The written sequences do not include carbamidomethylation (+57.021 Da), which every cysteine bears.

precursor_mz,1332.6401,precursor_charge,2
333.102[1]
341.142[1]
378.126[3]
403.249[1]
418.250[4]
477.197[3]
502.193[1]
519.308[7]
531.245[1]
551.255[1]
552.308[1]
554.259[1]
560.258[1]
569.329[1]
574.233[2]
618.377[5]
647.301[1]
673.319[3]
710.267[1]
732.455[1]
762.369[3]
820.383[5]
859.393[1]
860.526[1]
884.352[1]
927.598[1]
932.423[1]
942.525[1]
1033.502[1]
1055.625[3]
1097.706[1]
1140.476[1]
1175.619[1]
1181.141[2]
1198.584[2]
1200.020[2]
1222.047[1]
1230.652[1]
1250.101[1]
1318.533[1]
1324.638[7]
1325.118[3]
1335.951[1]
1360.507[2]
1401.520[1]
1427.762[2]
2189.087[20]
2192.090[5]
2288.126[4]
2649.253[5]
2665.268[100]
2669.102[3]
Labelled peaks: 519.31 -> y5+, 618.38 -> y6+, 2189.09 -> y20+, 2288.13 -> y21+
Rank 1: NDFVPVFESSSNSM(+15.99)TFQIVTGLTK
Probability: 60%
Close rivals: nothing close

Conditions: Taxon: Mus musculus. The peptides come from proteins digested with trypsin. The peptides were measured on timsTOF Pro. Multiply charged fragments may be listed at their singly charged m/z, since the data were charge-deconvoluted.